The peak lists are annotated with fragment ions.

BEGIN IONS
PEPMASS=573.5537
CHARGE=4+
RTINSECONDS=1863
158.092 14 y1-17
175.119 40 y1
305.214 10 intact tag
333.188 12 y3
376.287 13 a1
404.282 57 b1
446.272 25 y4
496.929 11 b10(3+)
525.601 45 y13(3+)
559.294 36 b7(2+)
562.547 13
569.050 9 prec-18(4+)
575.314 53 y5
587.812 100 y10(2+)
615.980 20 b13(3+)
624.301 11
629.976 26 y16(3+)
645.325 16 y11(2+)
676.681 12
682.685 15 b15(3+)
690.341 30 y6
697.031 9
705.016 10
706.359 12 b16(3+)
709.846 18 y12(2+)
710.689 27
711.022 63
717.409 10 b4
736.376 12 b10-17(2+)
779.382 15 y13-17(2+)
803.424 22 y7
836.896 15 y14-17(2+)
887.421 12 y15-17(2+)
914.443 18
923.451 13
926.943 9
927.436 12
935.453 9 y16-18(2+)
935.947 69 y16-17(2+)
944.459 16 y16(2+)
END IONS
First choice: [+304.2071]-VPTDREDSQRIDELSAR
Match probability: 0.99
Elemental formula: C88[13C]7H160N28[15N]2O35 | Calculated monoisotopic mass: 2290.1838 Da | Mass error: +0.8 ppm | Explained intensity: 79% | Bond coverage: 12 of 16 | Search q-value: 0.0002 | Protein match: Semaphorin-4D (Sema4d, O09126) | Location: 825-841 | Observed mass: 2290.186 Da

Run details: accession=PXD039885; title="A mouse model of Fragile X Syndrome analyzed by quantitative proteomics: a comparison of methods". The sample analysed here came from Mus musculus. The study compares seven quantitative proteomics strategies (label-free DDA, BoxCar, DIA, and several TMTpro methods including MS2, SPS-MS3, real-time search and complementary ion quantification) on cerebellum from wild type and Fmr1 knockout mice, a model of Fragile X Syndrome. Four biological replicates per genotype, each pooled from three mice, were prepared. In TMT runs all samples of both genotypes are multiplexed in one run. Conditions of this sample: material: cerebellum; tmt mix: wild type and Fmr1 knockout. Cleavage enzyme: trypsin. The peptide ions were fragmented by HCD; the mass spectrometer was Orbitrap Eclipse.